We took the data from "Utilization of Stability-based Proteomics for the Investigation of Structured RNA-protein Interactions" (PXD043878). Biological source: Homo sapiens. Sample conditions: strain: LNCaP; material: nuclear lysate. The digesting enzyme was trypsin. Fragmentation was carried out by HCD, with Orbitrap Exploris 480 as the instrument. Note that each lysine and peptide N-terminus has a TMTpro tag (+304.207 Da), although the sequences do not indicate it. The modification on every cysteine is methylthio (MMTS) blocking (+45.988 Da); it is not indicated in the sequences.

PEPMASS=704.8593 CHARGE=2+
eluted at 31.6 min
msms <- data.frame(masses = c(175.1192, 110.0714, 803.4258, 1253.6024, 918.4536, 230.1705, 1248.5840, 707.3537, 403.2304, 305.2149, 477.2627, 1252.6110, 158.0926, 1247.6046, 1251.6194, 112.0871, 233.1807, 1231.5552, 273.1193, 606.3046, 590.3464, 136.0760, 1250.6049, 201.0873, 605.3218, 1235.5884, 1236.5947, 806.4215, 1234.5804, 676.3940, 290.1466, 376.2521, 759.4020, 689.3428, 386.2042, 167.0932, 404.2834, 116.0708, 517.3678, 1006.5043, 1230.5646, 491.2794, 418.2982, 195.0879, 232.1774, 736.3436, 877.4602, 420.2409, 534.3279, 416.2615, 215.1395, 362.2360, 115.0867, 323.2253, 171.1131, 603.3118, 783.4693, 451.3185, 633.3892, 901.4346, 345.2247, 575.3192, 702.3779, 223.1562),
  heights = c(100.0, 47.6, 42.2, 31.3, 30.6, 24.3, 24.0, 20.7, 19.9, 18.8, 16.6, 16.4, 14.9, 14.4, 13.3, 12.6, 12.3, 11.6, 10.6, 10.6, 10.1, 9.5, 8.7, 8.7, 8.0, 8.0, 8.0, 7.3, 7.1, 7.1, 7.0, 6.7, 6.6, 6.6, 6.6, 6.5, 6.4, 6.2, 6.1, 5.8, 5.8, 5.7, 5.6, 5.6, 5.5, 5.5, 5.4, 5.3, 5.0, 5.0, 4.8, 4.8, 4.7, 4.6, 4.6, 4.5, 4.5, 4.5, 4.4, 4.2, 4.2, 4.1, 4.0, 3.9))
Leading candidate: ADDTVAELDR
Reliability: secure
Mods: only the fixed ones
Formula: C52[13C]7H98N14[15N]2O23
Monoisotopic mass: 1407.7166 Da
Matched intensity: 47%
Bonds covered: 9 of 9
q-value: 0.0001
Source protein: Ribosome-recycling factor, mitochondrial (MRRF, Q96E11)
Protein's organism: Homo sapiens
Cleavage: one end was not made by the enzyme
Residues whose order the peaks leave open: none
Peak labels: 175.12 y1+ | 290.15 y2+ | 403.23 y3+ | 603.31 y5+ | 702.38 y6+ | 803.43 y7+ | 918.45 y8+ | 376.25 b1+ | 491.28 b2+ | 606.30 b3+ | 707.35 b4+ | 806.42 b5+ | 877.46 b6+ | 1006.50 b7+ | 158.09 y1-NH3+ | 273.12 y2-NH3+ | 386.20 y3-NH3+ | 901.43 y8-NH3+ | 689.34 b4-H2O+ | 171.11 internal VA | 201.09 internal AE | 112.09 Imm-R-NH3 | 305.21 whole tag